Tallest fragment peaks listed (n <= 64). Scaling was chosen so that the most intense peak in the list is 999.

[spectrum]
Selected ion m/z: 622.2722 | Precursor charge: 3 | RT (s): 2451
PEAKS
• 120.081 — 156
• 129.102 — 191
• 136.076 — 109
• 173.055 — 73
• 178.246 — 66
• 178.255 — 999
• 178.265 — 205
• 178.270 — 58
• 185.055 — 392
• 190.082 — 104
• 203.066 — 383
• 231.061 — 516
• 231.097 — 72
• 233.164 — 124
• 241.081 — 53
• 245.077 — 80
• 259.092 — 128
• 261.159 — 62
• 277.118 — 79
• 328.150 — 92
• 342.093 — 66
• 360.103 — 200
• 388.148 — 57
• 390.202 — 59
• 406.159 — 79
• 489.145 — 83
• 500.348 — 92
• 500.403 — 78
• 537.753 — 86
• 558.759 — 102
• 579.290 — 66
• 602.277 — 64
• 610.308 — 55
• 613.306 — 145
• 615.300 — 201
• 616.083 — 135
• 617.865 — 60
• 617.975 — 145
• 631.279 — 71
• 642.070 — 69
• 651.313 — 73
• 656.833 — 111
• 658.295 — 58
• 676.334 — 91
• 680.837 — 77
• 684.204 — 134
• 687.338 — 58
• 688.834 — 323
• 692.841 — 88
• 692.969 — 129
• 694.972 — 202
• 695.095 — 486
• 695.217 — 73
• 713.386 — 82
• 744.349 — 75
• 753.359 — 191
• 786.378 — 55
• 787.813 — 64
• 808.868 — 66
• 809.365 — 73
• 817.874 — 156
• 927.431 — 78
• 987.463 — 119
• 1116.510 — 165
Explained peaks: 231.06 b2+; 203.07 a2+; 688.83 y12++; 615.30 y11++; 360.10 b3+; 753.36 y13++; 1116.51 y10+; 120.08 immonium F; 817.87 y14++; 987.46 y9+; 656.83 y12-CH4SO++; 190.08 y2+; 558.76 y10++; 489.15 b4+; 406.16 internal-EEF; 744.35 y13-H2O++; 173.06 y2-NH3+; 809.37 y14-NH3++; 808.87 y14-H2O++; 342.09 b3-H2O+; 390.20 internal-EFI; 658.30 y6+; 388.15 internal-EEF-H2O
Best hit: DDEEFIESNKM[+15.9949]HAING (99%)
PTMs: oxidation on M11; Molecular formula: C77H117N21O31S; Theoretical neutral mass: 1863.7945 Da; Precursor error: +0.1 ppm; Bonds covered: 8 of 15; Protein match: Ceruloplasmin (CP, P00450); Protein positions: 948-963; Measured neutral mass: 1863.795 Da; Order taken from the database: S8-K10, M11-I14, N15-G16

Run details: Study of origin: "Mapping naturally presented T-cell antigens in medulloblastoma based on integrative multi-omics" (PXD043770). The sample was prepared from Homo sapiens. Sample conditions: material: brain tumor tissue; clinical group: medulloblastoma; extract: HLA class II immunoprecipitation (Tü39 and L243). No digest: the peptides were measured without adding a protease. Recorded with HCD fragmentation (instrument: Orbitrap Fusion Lumos).